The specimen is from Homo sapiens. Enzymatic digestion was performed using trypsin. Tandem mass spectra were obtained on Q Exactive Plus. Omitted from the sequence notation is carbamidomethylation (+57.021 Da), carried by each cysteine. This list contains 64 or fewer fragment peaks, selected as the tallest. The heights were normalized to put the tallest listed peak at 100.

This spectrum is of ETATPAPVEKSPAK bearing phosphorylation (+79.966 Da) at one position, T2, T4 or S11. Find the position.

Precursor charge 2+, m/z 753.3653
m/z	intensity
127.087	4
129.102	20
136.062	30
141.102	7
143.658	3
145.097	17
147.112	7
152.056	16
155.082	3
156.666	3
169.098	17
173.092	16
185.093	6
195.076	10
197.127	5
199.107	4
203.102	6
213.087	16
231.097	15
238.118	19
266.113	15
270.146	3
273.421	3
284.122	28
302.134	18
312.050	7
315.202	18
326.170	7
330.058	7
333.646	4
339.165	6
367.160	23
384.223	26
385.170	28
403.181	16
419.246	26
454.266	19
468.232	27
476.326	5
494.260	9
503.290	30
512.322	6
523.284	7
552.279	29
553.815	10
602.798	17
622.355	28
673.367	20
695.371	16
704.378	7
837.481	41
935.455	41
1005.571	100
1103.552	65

S11 is the modified position, so the peptide reads ETATPAPVEKS[+79.9663]PAK. y10++ at 552.279, y8 at 935.455 and y10 at 1103.552: consistent with S11, not with T4. ion(s): y10++ at 552.279, y8 at 935.455 and y10 at 1103.552 | fits: S11 | does not fit: T2.

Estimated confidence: very high, 99%
Assignments: 129.102 y1-H2O; 141.102 int(PA-CO); 145.097 int(TA-CO); 147.112 y1; 155.082 int(TA-H2O); 169.098 int(PA); 173.092 int(TA); 197.127 int(PV); 199.107 int(TP); 203.102 a2; 213.087 b2-H2O; 231.097 b2; 270.146 int(ATP); 284.122 b3-H2O; 302.134 b3; 315.202 y3; 326.170 int(PVE); 384.223 y4-H3PO4; 385.170 b4-H2O; 403.181 b4; 419.246 y8-H3PO4++; 454.266 int(PVEK); 468.232 y8++; 494.260 int(PAPVE); 503.290 y10-H3PO4++; 512.322 y5-H3PO4; 552.279 y10++; 553.815 y11-H3PO4++; 602.798 y11++; 622.355 int(PAPVEK); 704.378 p-H3PO4++; 837.481 y8-H3PO4; 935.455 y8; 1005.571 y10-H3PO4; 1103.552 y10